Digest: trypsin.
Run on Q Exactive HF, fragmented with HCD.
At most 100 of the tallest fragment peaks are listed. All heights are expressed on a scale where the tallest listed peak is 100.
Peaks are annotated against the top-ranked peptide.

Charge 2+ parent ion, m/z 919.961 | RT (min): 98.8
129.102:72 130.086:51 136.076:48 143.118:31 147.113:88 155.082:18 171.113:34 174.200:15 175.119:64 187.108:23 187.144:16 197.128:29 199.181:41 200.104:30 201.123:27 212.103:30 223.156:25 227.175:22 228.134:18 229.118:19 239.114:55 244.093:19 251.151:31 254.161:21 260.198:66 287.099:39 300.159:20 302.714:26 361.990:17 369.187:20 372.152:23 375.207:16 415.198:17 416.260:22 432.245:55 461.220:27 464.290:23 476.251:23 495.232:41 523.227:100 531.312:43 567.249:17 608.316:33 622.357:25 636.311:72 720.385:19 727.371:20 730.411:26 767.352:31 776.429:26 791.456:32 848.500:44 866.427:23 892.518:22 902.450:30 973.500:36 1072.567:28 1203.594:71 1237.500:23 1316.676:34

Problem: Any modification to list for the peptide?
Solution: Modifications to report: none.

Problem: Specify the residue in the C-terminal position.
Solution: K, lysine.

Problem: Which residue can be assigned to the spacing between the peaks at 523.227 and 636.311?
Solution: Observed 113.084, residue mass 113.084, matched to leucine or isoleucine (L/I).

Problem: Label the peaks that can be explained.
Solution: [(129.102, "y1-H2O"), (130.086, "y1-NH3"), (143.118, "internal-VA-CO"), (147.113, "y1"), (171.113, "internal-VA"), (200.104, "internal-GAA"), (201.123, "internal-DL-CO"), (223.156, "internal-HI-CO"), (228.134, "internal-VAG"), (229.118, "internal-DL"), (244.093, "internal-AGD"), (251.151, "internal-HI"), (260.198, "y2"), (287.099, "b3"), (432.245, "y4"), (495.232, "a5"), (523.227, "b5"), (531.312, "y5"), (608.316, "a6"), (636.311, "b6"), (727.371, "y15(2+)"), (730.411, "y8"), (767.352, "b7"), (866.427, "b8"), (902.450, "y10"), (973.500, "y11"), (1072.567, "y12"), (1203.594, "y13")]

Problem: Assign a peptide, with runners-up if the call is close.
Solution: GNDVHIMVAGDGAAVGDLK
P(correct): 0.99

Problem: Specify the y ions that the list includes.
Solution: y1, y2, y4, y5, y8, y10, y11, y12, y13 and y15.

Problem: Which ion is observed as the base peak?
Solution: The peak at m/z 523.227 belongs to b5, i.e. the first 5 residues (GNDVH), charge 1+.

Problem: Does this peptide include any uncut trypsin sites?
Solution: Missed sites: 0.

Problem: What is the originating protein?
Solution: Peptidase M16 N-terminal domain-containing protein (ucr-2.3, Q9TZ33, Caenorhabditis elegans), residues 246 to 264.